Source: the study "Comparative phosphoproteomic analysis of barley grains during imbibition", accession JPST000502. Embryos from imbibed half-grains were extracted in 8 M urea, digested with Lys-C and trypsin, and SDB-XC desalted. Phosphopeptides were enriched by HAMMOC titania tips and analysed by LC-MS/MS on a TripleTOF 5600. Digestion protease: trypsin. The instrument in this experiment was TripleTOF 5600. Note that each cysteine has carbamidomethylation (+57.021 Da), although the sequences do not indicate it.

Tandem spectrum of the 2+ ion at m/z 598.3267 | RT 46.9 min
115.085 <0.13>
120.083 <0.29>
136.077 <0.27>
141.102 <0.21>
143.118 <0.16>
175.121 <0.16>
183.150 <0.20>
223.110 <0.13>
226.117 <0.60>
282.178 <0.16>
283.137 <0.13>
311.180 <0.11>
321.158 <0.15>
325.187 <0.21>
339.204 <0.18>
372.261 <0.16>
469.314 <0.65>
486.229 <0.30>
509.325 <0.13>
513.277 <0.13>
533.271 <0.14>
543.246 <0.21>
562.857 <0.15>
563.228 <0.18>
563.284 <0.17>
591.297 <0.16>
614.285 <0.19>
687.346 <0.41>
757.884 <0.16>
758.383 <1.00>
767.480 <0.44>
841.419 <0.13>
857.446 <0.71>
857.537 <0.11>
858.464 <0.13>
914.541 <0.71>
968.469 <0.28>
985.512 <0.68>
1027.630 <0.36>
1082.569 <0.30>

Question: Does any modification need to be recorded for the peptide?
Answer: Nope.

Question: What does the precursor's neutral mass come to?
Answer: The expression (m/z − 1.00728) × 2 evaluates to 1194.639 Da.

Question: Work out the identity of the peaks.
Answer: y1 +R (175.121); y5 (687.346); y6 +A (758.383); y7 +V (857.446); y8 +Q (985.512); y9 +P (1082.569); b3 +LPQ (339.204); b8 (858.464); y2-NH3 (321.158); y8-NH3 (968.469); y9-NH3++ (533.271); a2 (183.150); PQ internal (226.117); PQV internal (325.187); imm. Y (136.077)

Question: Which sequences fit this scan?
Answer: LPQVASYVYR
Estimated confidence: near certain, 99%

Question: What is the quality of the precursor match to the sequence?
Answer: The expected m/z is 598.3271, making the error -0.7 ppm.

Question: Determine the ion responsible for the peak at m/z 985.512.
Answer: Ion: y8. m/z: 985.512. Corresponds to the last 8 residues (QVASYVYR), charge 1+.

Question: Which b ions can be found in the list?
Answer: b3 and b8.